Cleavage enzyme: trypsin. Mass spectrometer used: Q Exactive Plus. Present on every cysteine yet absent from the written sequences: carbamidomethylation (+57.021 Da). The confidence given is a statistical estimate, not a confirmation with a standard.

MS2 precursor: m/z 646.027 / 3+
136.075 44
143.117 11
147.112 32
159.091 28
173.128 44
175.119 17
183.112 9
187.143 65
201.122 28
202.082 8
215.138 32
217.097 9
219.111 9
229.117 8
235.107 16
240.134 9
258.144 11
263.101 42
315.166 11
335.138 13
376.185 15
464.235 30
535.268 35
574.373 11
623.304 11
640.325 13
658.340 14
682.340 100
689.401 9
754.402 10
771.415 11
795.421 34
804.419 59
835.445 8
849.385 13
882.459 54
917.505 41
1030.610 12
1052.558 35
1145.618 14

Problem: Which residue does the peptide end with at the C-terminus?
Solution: Lysine, symbol K.

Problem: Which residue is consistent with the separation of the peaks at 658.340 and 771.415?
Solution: The peaks are 113.075 apart, matching leucine or isoleucine (L/I) with residue mass 113.084.

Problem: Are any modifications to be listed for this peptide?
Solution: None.

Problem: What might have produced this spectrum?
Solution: TLNSLEILGLSIFASTEK
Reliability: 0.99

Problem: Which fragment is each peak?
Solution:
y1: 147.112
internal SL-CO: 173.128
internal SL-H2O: 183.112
a2: 187.143
internal SL: 201.122
internal NS: 202.082
b2: 215.138
internal FA: 219.111
y2-H2O: 258.144
internal LNS: 315.166
y4: 464.235
y5: 535.268
b6-H2O: 640.325
b6: 658.340
y6: 682.340
b7-NH3: 754.402
b7: 771.415
y7: 795.421
y8: 882.459
y10: 1052.558

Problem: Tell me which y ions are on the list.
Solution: y1, y4, y5, y6, y7, y8 and y10.

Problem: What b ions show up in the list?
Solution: b2, b6 and b7.